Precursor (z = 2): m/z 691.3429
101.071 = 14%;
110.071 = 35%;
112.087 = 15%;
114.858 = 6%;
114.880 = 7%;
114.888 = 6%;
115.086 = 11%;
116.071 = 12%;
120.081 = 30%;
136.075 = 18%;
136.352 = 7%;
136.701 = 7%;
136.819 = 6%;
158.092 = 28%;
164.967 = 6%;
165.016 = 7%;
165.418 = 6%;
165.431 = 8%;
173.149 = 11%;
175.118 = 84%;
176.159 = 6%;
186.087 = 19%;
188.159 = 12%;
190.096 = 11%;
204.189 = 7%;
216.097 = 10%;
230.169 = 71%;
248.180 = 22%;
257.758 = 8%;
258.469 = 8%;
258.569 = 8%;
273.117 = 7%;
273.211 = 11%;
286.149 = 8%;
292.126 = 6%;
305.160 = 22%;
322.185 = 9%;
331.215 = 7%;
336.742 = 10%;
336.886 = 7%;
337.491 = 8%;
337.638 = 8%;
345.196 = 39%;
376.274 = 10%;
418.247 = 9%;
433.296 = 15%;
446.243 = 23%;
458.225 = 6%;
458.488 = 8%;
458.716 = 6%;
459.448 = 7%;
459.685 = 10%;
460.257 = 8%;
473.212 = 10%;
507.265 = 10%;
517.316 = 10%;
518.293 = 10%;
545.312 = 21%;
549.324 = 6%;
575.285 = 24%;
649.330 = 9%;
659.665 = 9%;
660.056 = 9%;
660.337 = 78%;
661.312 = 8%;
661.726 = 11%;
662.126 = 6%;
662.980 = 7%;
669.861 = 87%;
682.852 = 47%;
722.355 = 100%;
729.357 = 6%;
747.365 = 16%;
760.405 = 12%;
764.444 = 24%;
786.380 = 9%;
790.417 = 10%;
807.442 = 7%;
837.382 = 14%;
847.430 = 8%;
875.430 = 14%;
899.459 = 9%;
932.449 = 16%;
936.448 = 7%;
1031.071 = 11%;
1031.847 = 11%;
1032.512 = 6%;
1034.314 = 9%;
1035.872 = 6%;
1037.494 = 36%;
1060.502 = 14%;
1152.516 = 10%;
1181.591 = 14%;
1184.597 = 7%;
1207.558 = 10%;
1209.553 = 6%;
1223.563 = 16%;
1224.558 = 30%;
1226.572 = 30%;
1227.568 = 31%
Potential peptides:
1. [TMT6plex]-DTVDSQGQFR	0.90
Modified residues: a TMT 6/10/11-plex tag on the N-terminus
Calculated mass: 1380.6836 Da
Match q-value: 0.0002
From protein: Dynein axonemal assembly factor 5 (Dnaaf5, B9EJR8)
Position in protein: 636-645
Order not shown by the fragments: none
Interpreted peaks:
m/z 101.071: Imm-Q
m/z 112.087: Imm-R-NH3
m/z 120.081: Imm-F
m/z 158.092: y1-NH3
m/z 175.118: y1
m/z 230.169: whole tag
m/z 273.117: internal SQG
m/z 305.160: y2-NH3
m/z 322.185: y2
m/z 345.196: b1
m/z 418.247: a2
m/z 446.243: b2
m/z 507.265: y4
m/z 517.316: a3
m/z 545.312: b3
m/z 660.337: b4
m/z 722.355: y6
m/z 729.357: b5-H2O
m/z 747.365: b5
m/z 837.382: y7
m/z 847.430: a6
m/z 875.430: b6
m/z 932.449: b7
m/z 936.448: y8
m/z 1032.512: a8
m/z 1037.494: y9
m/z 1060.502: b8

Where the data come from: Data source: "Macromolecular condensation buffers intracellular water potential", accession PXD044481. The sample comes from Mus musculus. Experimental condition: material: primary lung fibroblasts; tmt channels: control, hypoosmotic, hyperosmotic, low temperature, high temperature (duplicates) mixed in one run. enzyme=trypsin. The measurements used Q Exactive as the mass spectrometer and HCD for fragmentation.